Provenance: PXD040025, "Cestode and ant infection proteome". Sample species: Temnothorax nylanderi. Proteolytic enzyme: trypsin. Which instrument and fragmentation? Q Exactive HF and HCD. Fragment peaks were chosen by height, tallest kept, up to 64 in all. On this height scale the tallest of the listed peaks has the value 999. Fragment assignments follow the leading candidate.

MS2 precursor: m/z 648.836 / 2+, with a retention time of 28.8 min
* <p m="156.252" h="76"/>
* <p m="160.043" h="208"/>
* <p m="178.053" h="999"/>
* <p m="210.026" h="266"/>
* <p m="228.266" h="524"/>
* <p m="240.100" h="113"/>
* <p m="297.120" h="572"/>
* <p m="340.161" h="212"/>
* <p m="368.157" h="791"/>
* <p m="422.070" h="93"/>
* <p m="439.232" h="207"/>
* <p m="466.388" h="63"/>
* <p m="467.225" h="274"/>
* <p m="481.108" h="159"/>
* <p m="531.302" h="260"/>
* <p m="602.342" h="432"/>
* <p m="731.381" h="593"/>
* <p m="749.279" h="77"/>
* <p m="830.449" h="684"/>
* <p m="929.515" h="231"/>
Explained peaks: 531.302 y5 | 602.342 y6 | 731.381 y7 | 830.449 y8 | 929.515 y9 | 240.100 b2 | 297.120 b3 | 368.157 b4 | 467.225 b5 | 340.161 a4 | 439.232 a5
Possible sequences:
1. [-17.0265]-QQGAVVEAGGNRK: 99%
PTMs: cyclisation to pyroglutamate on the N-terminus
Chemical formula: C53H89N19O19
Calculated monoisotopic mass: 1295.6582 Da
Share of listed intensity explained: 64%
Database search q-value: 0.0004
Precursor neutral mass: 1295.657 Da
Order taken from the database: Q1-Q2, G9-K13